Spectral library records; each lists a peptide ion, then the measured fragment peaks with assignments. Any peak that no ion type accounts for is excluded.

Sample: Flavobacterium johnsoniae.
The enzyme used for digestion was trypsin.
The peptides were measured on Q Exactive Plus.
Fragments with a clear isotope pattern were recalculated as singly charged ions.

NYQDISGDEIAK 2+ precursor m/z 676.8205
- [101.071] 25 "imm. Q"
- [129.102] 81 "y1-H2O"
- [130.086] 11 "y1-NH3"
- [136.076] 74 "imm. Y"
- [147.113] 34 "y1"
- [218.149] 15 "y2"
- [250.118] 100 "a2"
- [278.114] 28 "b2"
- [632.323] 17 "y6"
- [719.351] 42 "y7"
- [832.434] 34 "y8"
- [947.468] 61 "y9"
- [1058.496] 37 "y10-NH3"
- [1075.519] 31 "y10"
Estimated confidence: firm, 99%

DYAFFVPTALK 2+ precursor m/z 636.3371
- [120.081] 58 "imm. F"
- [129.102] 15 "y1-H2O"
- [136.075] 21 "imm. Y"
- [251.103] 100 "a2"
- [279.097] 66 "b2"
- [350.135] 31 "b3"
- [529.334] 81 "y5"
- [628.399] 13 "y6"
- [775.471] 26 "y7"
- [922.541] 19 "y8"
- [993.567] 23 "y9"
Estimated confidence: firm, 99%